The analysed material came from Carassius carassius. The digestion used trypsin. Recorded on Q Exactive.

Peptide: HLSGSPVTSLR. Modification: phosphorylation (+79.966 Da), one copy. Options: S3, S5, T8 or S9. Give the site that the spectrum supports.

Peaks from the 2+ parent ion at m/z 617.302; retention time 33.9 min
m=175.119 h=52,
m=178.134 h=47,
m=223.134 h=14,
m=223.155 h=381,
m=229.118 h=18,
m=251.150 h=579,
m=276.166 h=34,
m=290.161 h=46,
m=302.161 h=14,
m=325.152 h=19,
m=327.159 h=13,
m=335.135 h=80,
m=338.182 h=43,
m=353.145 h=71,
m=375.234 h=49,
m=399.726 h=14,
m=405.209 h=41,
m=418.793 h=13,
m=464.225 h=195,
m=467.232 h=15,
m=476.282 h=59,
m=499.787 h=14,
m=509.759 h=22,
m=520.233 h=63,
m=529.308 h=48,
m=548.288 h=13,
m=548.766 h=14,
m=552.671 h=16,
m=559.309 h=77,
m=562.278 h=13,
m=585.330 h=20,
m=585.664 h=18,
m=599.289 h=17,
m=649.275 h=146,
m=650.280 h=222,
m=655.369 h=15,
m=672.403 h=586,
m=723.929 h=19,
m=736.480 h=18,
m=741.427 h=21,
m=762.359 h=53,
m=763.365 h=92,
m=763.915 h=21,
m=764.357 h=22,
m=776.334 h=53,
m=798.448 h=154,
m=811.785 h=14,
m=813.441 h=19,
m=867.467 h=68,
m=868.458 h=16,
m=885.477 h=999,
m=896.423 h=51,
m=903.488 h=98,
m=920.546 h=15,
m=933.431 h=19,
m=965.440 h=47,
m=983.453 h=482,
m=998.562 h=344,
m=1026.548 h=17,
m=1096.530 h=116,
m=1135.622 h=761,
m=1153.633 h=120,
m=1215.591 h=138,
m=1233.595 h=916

With the modification on S5 there is a fit to b3 at 338.182 and y8 at 896.423; with it on S3 there is not. A fit to y4 at 476.282 and y6 at 672.403 is obtained with S5 and not with T8. It is S5, and not S9, that fits y3 at 375.234, y4 at 476.282 and y6 at 672.403. The modification is on S5: HLSGS(+79.97)PVTSLR.

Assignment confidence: 99%
Fragment ions:
175.12,y1
223.16,a2
251.15,b2
338.18,b3
375.23,y3
399.73,y8-H3PO4 2+
464.23,b5-H3PO4
476.28,y4
499.79,y10-H3PO4 2+
672.40,y6
741.43,y7-H3PO4
798.45,y8-H3PO4
885.48,y9-H3PO4
896.42,y8
965.44,y9-H2O
983.45,y9
998.56,y10-H3PO4
1096.53,y10
1233.60,prec